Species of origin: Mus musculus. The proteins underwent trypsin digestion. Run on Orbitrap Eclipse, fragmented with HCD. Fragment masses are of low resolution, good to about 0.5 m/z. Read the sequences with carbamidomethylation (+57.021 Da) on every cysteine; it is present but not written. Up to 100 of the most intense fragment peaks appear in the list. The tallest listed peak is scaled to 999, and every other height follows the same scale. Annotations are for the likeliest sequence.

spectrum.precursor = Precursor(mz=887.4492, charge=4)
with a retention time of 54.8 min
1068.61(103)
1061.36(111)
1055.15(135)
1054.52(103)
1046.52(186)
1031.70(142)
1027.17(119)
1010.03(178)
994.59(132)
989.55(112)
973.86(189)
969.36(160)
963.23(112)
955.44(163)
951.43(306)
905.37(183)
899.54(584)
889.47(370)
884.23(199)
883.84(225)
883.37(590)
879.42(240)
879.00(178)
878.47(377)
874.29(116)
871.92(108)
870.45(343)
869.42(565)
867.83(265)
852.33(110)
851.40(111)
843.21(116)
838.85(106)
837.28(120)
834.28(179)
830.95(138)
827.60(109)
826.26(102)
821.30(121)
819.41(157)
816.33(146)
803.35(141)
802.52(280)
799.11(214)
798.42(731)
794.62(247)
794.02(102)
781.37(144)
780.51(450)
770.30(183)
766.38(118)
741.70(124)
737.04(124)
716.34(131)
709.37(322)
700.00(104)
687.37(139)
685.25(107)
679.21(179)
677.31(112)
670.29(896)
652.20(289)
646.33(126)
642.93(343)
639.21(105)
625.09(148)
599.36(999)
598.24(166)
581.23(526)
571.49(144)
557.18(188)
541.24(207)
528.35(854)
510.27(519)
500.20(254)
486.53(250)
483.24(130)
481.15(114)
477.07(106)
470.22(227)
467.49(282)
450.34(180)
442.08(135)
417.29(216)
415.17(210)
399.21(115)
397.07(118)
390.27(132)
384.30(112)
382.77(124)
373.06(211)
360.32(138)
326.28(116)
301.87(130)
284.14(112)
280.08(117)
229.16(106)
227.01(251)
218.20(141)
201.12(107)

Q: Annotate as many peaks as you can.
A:
802.52,y7
899.54,y8
879.00,y16++
951.43,y18++
994.59,y19++
581.23,b5
1068.61,b9
780.51,b14++
450.34,b4-H2O or y8++
709.37,b6 or y20+++
883.37,p-H2O++++
803.35,y7 isotope

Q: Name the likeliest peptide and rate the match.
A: KPELLQEETVPASHSSGFLGSKPEVPGPQEESR [fairly confident]

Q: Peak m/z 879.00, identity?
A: m/z 879.00: y16++, the last 16 residues (FLGSKPEVPGPQEESR), charge 2+.